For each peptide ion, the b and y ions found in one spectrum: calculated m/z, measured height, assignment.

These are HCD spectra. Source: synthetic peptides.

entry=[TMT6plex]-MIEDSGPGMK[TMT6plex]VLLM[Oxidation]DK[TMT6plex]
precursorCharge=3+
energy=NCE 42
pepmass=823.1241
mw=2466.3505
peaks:
361.211, 85 "b1+" / 376.276, 100 "y1+" / 474.295, 29 "b2+" / 491.303, 16 "y2+" / 603.337, 20 "b3+"
638.338, 2 "y3+" / 718.364, 50 "b4+" / 751.422, 2 "y4+" / 752.899, 25 "b10++" / 802.433, 17 "b11++"
805.396, 11 "b5+" / 858.975, 9 "b12++" / 862.418, 13 "b6+" / 915.517, 3 "b13++" / 959.471, 2 "b7+"
1016.492, 7 "b8+" / 1046.548, 1 "b15++" / 1147.532, 6 "b9+"
$$$$

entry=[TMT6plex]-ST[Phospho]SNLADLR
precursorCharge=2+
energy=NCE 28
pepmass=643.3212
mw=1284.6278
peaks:
175.119, 7 "y1+" / 288.203, 100 "y2+" / 317.202, 3 "b1+" / 403.230, 2 "y3+" / 474.267, 2 "y4+"
498.216, 9 "b2+" / 587.351, 2 "y5+" / 699.291, 2 "b4+" / 701.394, 2 "y6+" / 788.426, 19 "y7+"
812.375, 3 "b5+" / 998.439, 32 "b7+" / 1111.523, 1 "b8+"
$$$$

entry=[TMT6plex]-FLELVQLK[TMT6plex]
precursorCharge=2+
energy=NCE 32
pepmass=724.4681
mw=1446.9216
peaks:
376.276, 90 "y1+" / 377.239, 80 "b1+" / 489.360, 53 "y2+" / 490.323, 49 "b2+" / 617.418, 91 "y3+"
619.365, 100 "b3+" / 716.487, 78 "y4+" / 732.449, 85 "b4+" / 829.571, 63 "y5+" / 831.518, 80 "b5+"
958.613, 53 "y6+" / 959.576, 71 "b6+" / 1071.698, 60 "y7+" / 1072.660, 53 "b7+"
$$$$

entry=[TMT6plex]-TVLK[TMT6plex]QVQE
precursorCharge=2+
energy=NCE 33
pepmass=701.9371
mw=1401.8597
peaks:
276.119, 7 "y2+" / 331.218, 28 "b1+" / 375.187, 2 "y3+" / 430.286, 26 "b2+" / 450.818, 23 "b4++"
514.847, 68 "b5++" / 543.370, 20 "b3+" / 564.381, 100 "b6++" / 628.411, 100 "b7++" / 860.504, 15 "y5+"
900.628, 5 "b4+" / 973.588, 16 "y6+" / 1028.687, 5 "b5+" / 1072.656, 14 "y7+" / 1127.755, 6 "b6+"
$$$$

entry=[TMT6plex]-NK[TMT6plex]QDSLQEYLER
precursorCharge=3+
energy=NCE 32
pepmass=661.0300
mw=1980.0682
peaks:
175.119, 45 "y1+" / 304.162, 3 "y2+" / 344.213, 5 "b1+" / 351.239, 7 "b2++" / 415.268, 8 "b3++"
417.246, 3 "y3+" / 472.782, 100 "b4++" / 516.298, 15 "b5++" / 572.840, 13 "b6++" / 580.309, 14 "y4+"
636.869, 21 "b7++" / 701.391, 61 "b8++" / 709.352, 8 "y5+" / 782.922, 36 "b9++" / 819.438, 7 "y11++"
837.410, 8 "y6+" / 839.464, 15 "b10++" / 903.986, 31 "b11++" / 950.494, 6 "y7+" / 1037.526, 45 "y8+"
1280.612, 3 "y10+"
$$$$

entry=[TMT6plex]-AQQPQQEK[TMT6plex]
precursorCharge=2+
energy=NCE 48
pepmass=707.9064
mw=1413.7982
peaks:
301.207, 100 "b1+" / 376.276, 30 "y1+" / 429.266, 77 "b2+" / 505.318, 14 "y2+" / 557.324, 26 "b3+"
633.377, 13 "y3+" / 761.435, 5 "y4+" / 858.488, 9 "y5+"
$$$$

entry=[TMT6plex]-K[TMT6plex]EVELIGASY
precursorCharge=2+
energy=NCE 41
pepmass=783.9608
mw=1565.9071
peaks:
182.081, 23 "y1+" / 269.113, 21 "y2+" / 529.337, 100 "b5++" / 585.879, 23 "b6++" / 587.428, 13 "b1+"
614.389, 38 "b7++" / 649.908, 3 "b8++" / 716.471, 18 "b2+" / 815.539, 13 "b3+" / 944.582, 41 "b4+"
1057.666, 15 "b5+" / 1170.750, 3 "b6+" / 1227.771, 3 "b7+"
$$$$

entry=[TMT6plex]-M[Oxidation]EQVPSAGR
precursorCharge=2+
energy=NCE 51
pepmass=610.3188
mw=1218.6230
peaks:
175.119, 98 "y1+" / 232.140, 20 "y2+" / 303.178, 26 "y3+" / 377.206, 8 "b1+" / 390.210, 10 "y4+"
487.262, 100 "y5+" / 506.248, 12 "b2+" / 586.331, 23 "y6+" / 634.307, 13 "b3+" / 714.389, 23 "y7+"
733.375, 3 "b4+" / 843.432, 26 "y8+"
$$$$

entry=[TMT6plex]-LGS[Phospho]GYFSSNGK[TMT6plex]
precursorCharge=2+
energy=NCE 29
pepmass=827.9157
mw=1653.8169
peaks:
343.254, 100 "b1+" / 376.276, 63 "y1+" / 400.276, 53 "b2+" / 433.297, 49 "y2+" / 547.340, 31 "y3+"
634.372, 40 "y4+" / 721.404, 68 "y5+" / 868.473, 64 "y6+" / 934.427, 13 "b6+" / 1031.536, 18 "y7+"
1088.557, 98 "y8+"
$$$$